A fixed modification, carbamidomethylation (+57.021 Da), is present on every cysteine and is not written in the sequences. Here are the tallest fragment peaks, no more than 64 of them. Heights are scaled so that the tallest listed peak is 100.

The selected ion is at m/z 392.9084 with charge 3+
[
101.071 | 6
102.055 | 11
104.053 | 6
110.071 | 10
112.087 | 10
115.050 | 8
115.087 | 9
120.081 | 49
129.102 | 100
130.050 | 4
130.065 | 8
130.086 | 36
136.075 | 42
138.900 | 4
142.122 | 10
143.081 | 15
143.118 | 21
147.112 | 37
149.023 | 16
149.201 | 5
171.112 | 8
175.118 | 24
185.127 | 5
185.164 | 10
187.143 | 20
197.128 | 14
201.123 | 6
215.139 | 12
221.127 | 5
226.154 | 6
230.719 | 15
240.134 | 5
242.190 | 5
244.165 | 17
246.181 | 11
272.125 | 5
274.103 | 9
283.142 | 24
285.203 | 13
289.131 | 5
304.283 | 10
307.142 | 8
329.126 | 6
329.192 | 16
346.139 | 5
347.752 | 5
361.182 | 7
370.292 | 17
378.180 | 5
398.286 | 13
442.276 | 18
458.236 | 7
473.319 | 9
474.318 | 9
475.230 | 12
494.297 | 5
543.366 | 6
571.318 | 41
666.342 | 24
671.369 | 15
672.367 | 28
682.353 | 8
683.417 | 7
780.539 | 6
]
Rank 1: RKIIGDTFVK [confident]
Modified residues: none
Chemical formula: C54H93N15O14
Mass error: +0.6 ppm
Matched intensity: 38%
Bonds covered: 7 of 9
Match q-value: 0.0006
Protein match: GMP synthase [glutamine-hydrolyzing] (GMPS, P49915)
Residues: 337-346
Species: Homo sapiens
Precursor neutral mass: 1175.703 Da
Stretches of unproven order: R1-K2, G5-D6
Explained peaks:
- imm(R-NH3), 112.087
- imm(F), 120.081
- y1-H2O, 129.102
- y1-NH3, 130.086
- y1, 147.112
- y3(2+), 197.128
- y2, 246.181
- GDT internal, 274.103
- b2, 285.203
- a3, 370.292
- b3, 398.286
- y4, 494.297
- y6, 666.342
- b6, 683.417

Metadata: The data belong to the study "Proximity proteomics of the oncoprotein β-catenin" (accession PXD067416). Sample origin: Homo sapiens. Experimental condition: strain: HEK293T; material: cells, streptavidin pull-down of biotinylated proteins; treatment: biotin; dose: 500 µM biotin; time: 3 h biotin labelling; medium: DMEM with 10% fetal bovine serum. The protein sample was treated with trypsin for digestion. Fragmentation was carried out by HCD, with LTQ Orbitrap Velos as the instrument.